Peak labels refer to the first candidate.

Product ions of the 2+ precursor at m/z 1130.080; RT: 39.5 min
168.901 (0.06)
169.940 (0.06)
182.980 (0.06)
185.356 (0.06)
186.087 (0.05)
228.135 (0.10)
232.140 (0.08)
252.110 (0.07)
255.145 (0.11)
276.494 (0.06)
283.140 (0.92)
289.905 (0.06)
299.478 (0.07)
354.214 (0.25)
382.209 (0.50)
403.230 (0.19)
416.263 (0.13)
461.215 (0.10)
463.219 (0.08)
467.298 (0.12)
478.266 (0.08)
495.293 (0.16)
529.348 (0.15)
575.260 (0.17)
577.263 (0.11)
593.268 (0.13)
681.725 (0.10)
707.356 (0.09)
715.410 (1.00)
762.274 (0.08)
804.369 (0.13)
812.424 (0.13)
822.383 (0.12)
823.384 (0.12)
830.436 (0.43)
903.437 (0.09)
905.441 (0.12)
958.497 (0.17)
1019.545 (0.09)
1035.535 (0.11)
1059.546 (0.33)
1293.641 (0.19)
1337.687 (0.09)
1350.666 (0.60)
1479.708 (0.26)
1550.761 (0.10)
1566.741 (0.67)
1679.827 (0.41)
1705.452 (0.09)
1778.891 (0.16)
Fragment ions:
y2 +GR	232.140
y4 +AL	416.263
y5 +L	529.348
y7 +GE	715.410
y8 +N(deam)	830.436
y9 +Q	958.497
y10 +T	1059.546
y12 +YA	1293.641
y13 +G	1350.666
y14 +E	1479.708
y15 +S	1566.741
y16 +L	1679.827
y17 +V	1778.891
y8-H2O	812.424
internal GQ	186.087
internal QV	228.135
internal PGQ	283.140
internal VPGQ	382.209
internal PGQVL	495.293
Best candidate: VVPGQVLSEGYATQN(deam)GELALGR 99%
Modified residues: deamidation on N15
Molecular formula: C98H159N27O34
Calculated mass: 2258.1543 Da
Matched intensity: 67%
Bonds covered: 13 of 21
Source protein: DNA-directed RNA polymerase subunit beta (rpoB, A5FIJ3)
Protein's organism: Flavobacterium johnsoniae
Order not fixed by the main ion series: V1-Q5, Y11-A12, G16-E17, A19-L20, G21-R22

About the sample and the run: Sample source (organism): Flavobacterium johnsoniae UW101. Sample details: strain: UW101; extract: SDS-PAGE gel bands, trypsin digest. Proteins were cut into peptides with trypsin. Acquired on Orbitrap Fusion Lumos.